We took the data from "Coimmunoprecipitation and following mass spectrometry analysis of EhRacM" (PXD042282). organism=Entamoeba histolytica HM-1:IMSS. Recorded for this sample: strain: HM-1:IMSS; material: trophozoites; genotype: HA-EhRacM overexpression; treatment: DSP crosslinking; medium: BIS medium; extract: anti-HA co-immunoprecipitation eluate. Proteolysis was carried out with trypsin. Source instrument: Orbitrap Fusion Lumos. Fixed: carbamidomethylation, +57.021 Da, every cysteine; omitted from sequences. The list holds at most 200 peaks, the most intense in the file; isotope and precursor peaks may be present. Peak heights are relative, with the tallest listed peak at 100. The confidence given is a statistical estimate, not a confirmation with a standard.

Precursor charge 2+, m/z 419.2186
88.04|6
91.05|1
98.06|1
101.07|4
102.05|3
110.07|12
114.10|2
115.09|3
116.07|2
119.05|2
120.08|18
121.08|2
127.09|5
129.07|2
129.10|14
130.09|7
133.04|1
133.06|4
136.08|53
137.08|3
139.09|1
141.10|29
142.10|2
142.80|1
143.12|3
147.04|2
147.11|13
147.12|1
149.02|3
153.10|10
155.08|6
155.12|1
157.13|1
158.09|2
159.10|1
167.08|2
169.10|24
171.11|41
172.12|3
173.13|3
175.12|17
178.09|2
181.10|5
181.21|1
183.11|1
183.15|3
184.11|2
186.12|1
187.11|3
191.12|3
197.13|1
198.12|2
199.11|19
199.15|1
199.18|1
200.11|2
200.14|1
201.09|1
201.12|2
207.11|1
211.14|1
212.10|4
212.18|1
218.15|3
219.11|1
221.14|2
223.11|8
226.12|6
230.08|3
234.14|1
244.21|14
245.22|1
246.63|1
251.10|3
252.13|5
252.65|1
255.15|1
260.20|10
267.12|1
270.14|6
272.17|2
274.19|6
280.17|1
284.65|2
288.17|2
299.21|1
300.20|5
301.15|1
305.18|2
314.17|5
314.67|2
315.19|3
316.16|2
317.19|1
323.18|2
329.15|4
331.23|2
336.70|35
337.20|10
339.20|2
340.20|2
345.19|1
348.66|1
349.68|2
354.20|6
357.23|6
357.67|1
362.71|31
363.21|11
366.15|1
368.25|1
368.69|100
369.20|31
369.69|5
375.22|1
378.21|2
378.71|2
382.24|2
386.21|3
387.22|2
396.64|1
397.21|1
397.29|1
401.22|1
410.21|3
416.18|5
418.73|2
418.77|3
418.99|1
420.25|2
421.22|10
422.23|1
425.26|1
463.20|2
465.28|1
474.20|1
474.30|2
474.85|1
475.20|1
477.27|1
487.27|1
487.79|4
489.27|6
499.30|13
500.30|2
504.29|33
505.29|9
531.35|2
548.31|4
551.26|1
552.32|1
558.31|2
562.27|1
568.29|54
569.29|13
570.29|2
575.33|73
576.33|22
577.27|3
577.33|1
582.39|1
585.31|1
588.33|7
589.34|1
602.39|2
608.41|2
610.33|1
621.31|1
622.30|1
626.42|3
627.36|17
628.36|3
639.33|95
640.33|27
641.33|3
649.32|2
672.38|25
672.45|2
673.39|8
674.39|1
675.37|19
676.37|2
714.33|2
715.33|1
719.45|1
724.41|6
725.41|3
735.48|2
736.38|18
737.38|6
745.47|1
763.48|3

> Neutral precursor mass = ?
The value is 836.423 Da, the product of (m/z − 1.00728) and 2.

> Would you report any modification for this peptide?
Yes: oxidation on M5.

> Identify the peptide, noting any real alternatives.
  TPAFM(+15.99)VR: firm

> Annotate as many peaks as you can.
175.12 (y1); 274.19 (y2); 421.22 (y3); 568.29 (y4); 284.65 (y4 2+); 639.33 (y5); 736.38 (y6); 368.69 (y6 2+); 199.11 (b2); 270.14 (b3); 158.09 (y1-NH3); 357.23 (y3-CH4SO); 504.29 (y4-CH4SO); 551.26 (y4-NH3); 252.65 (y4-CH4SO 2+); 575.33 (y5-CH4SO); 622.30 (y5-NH3); 672.38 (y6-CH4SO); 336.70 (y6-CH4SO 2+); 181.10 (b2-H2O); 252.13 (b3-H2O); 171.11 (a2); 387.22 (precursor-CH4SO 2+); 410.21 (precursor-H2O 2+); 316.16 (internal PAF); 366.15 (internal AFM(+15.99)); 463.20 (internal PAFM(+15.99)); 562.27 (internal PAFM(+15.99)V); 120.08 (Imm-F); 121.08 (Imm-F 13C); 172.12 (a2 13C); 200.11 (b2 13C); 337.20 (y6-CH4SO 2+ 13C); 369.20 (y6 2+ 13C); 369.69 (y6 2+ 13C2); 422.23 (y3 13C); 505.29 (y4-CH4SO 13C); 569.29 (y4 13C); 576.33 (y5-CH4SO 13C); 577.33 (y5-CH4SO 13C2); 640.33 (y5 13C); 673.39 (y6-CH4SO 13C); 674.39 (y6-CH4SO 13C2); 737.38 (y6 13C)
Probable second peptide in the scan: LPQINPR, charge 2, m/z 419.25; its peaks: 211.14 (b2); 272.17 (y2); 339.20 (b3); 386.21 (y3); 499.30 (y4); 627.36 (y5); 724.41 (y6)